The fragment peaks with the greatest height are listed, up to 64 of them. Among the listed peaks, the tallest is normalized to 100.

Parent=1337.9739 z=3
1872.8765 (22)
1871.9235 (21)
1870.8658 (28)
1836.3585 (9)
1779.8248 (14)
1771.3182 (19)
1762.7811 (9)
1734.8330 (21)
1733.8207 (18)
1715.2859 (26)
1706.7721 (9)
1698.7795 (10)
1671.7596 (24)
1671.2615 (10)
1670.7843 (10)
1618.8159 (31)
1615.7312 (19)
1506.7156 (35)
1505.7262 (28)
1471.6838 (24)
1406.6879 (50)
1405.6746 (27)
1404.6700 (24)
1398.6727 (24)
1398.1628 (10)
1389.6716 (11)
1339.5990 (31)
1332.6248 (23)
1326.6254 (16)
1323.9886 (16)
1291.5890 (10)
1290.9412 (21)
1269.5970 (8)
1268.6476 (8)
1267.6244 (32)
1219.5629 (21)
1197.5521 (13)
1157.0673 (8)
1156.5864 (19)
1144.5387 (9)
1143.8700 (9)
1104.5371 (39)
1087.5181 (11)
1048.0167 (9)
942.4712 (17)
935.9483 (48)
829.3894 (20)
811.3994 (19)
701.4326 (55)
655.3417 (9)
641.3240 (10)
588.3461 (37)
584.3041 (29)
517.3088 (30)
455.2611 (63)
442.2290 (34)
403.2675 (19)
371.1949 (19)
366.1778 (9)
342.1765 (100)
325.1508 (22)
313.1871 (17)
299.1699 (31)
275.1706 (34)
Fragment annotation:
| m/z | ion |
|---|---|
| 275.1706 | y3 |
| 299.1699 | int IAN |
| 313.1871 | int AQL |
| 325.1508 | b3-NH3 |
| 342.1765 | b3 |
| 366.1778 | int IHD |
| 371.1949 | int QLE |
| 403.2675 | y4 |
| 442.2290 | int AQLE |
| 455.2611 | b4 |
| 517.3088 | y5 |
| 584.3041 | b5 |
| 588.3461 | y6 |
| 655.3417 | b6 |
| 701.4326 | y7 |
| 935.9483 | y17^2 |
| 1048.0167 | y19-NH3^2 |
| 1087.5181 | y10-NH3 |
| 1104.5371 | y10 |
| 1156.5864 | y21^2 |
| 1197.5521 | b20^2 |
| 1219.5629 | y11 |
| 1398.1628 | y25-NH3^2 |
| 1398.6727 | y25-NH3^2 13C |
| 1404.6700 | y13 |
| 1405.6746 | y13 13C |
| 1406.6879 | y25^2 |
| 1505.7262 | y14 |
| 1618.8159 | y15 |
| 1670.7843 | y29-NH3^2 |
| 1733.8207 | y16 |
| 1734.8330 | y16 13C |
Proposed peptide: [Carbamyl]-VAQLEAQC[Carbamidomethyl]QEPC[Carbamidomethyl]KDTVQIHDITGKDC[Carbamidomethyl]QDIANKGAK [0.99]
Mods: carbamylation on the N-terminus, carbamidomethylation on C8, carbamidomethylation on C12 and carbamidomethylation on C26
Explained intensity: 62%
Cleavages seen: 18 of 34
Source protein: Fibrinogen gamma chain (FGG, P02679)
Position in protein: 154-188
Observed mass: 4010.900 Da
Order not shown by the fragments: V1-Q3, Q7-E10, P11-D14, T15-I18, G23-K24, C26-D28, G33-K35

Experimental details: The specimen is from Homo sapiens. Conditions of this sample: material: lung tissue; clinical group: lung squamous cell carcinoma tumor; method: label-free LC-MS/MS, Q Exactive, basic reversed-phase fractionation; fraction: bRPLC fraction 01. Digestion of the proteins employed trypsin. The fragmentation method was HCD.